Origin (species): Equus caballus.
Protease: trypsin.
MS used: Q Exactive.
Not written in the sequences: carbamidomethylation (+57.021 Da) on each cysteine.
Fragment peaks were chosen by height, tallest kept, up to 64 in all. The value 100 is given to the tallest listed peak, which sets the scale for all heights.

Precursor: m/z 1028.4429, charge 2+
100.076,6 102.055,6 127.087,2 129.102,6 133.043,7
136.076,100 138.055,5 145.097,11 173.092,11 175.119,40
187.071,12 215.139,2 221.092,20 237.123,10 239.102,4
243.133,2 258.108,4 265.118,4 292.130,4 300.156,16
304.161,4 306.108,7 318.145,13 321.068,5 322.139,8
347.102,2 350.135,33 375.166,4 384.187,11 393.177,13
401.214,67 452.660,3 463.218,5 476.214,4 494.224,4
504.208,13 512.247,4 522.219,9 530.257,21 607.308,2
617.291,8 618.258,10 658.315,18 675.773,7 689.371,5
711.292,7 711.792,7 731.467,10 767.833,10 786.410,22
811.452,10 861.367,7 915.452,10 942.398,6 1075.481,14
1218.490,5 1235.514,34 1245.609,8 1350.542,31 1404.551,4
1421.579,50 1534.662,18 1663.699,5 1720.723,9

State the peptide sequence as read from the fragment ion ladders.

The precursor at m/z 1028.4429 with charge 2+ has a neutral mass of 2054.871 Da.

y ions in order from the C-terminus, measured from water plus a proton (19.018):
y1 175.119: +156.101 = R
y2 304.161: +129.042 = E
y3 401.214: +97.053 = P
y4 530.257: +129.043 = E
y5 658.315: +128.058 = Q
y6 786.410: +128.095 = K
y7 915.452: +129.042 = E
y8 1075.481: +160.029 = C(+57.02)
y9 1235.514: +160.033 = C(+57.02)
y10 1350.542: +115.028 = D
y11 1421.579: +71.037 = A
y12 1534.662: +113.083 = L/I
y13 1663.699: +129.037 = E
y14 1720.723: +57.024 = G
Subtract the last y ion from the whole peptide (MH+): 335.16 = unidentified residues

For the b series, read from the N-terminus and start from a proton (1.007):
b2 173.092: +172.085 = possibly A + T (order not shown)
b4 393.177: +220.085 = possibly G + Y (order not shown)
b5 522.219: +129.042 = E

Between the cleavages of b 173.092 and y 1720.723, by the precursor mass: 163.07 = Y

Partial sequence: [172.085]YGELADCCEKQEPER. Leu and Ile weigh the same, so both are written L.

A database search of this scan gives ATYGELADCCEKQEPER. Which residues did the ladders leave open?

AT accounts for the 172.085 gap (calc. 172.085).
Peptide mass: 2054.867 Da (calculated).

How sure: very strong
Assigned peaks: 102.06 is immonium E; 133.04 is immonium C(cam); 136.08 is immonium Y; 145.10 is a2; 173.09 is b2; 175.12 is y1; 187.07 is internal GE; 215.14 is internal EL-CO; 221.09 is internal YG; 237.12 is internal TY-CO; 243.13 is internal EL; 258.11 is internal QE; 265.12 is internal TY; 300.16 is internal GEL; 304.16 is y2; 318.15 is b3-H2O; 321.07 is internal CC; 322.14 is internal TYG; 347.10 is internal ADC; 350.14 is internal YGE; 375.17 is b4-H2O; 384.19 is y3-NH3; 393.18 is b4; 401.21 is y3; 463.22 is internal YGEL; 494.22 is a5; 504.21 is b5-H2O; 512.25 is y4-H2O; 522.22 is b5; 530.26 is y4; 617.29 is b6-H2O; 618.26 is y9 2+; 658.32 is y5; 675.77 is y10 2+; 711.29 is y11 2+; 711.79 is y11 2+ isotope; 767.83 is y12 2+; 786.41 is y6; 915.45 is y7; 942.40 is y15 2+; 1075.48 is y8; 1218.49 is y9-NH3; 1235.51 is y9; 1350.54 is y10; 1404.55 is y11-NH3; 1421.58 is y11; 1534.66 is y12; 1663.70 is y13; 1720.72 is y14